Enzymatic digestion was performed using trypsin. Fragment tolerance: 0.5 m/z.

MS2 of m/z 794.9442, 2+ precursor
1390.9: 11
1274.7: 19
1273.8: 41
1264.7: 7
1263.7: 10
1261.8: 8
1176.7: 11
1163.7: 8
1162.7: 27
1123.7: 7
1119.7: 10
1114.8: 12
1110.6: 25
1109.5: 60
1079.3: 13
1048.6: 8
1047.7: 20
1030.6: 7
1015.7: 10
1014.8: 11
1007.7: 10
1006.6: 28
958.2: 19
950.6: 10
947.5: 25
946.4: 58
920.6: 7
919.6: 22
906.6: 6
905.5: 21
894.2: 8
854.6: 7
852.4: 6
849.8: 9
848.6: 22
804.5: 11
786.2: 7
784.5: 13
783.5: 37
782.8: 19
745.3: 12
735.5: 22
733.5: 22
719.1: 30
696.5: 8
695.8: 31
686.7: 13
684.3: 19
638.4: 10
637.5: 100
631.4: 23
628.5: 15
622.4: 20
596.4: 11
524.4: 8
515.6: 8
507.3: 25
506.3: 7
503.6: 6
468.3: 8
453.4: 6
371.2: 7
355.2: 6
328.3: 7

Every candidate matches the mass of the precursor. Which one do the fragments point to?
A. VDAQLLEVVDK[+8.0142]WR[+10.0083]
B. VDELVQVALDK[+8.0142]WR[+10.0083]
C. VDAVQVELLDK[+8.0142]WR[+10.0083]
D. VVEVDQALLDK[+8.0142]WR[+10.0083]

The answer is D.

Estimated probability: 0.99
Labelled peaks: 328.3 [b3], 371.2 [y2], 507.3 [y3], 524.4 [y8(2+) or b5-H2O], 622.4 [y4], 631.4 [y10(2+)], 695.8 [y11(2+)], 735.5 [y5], 786.2 [precursor-H2O(2+)], 848.6 [y6], 854.6 [b8], 919.6 [y7], 920.6 [y7 M+1], 950.6 [b9-NH3], 1030.6 [y8-NH3], 1047.7 [y8], 1048.6 [y8 M+1], 1162.7 [y9], 1163.7 [y9 M+1], 1261.8 [y10], 1390.9 [y11]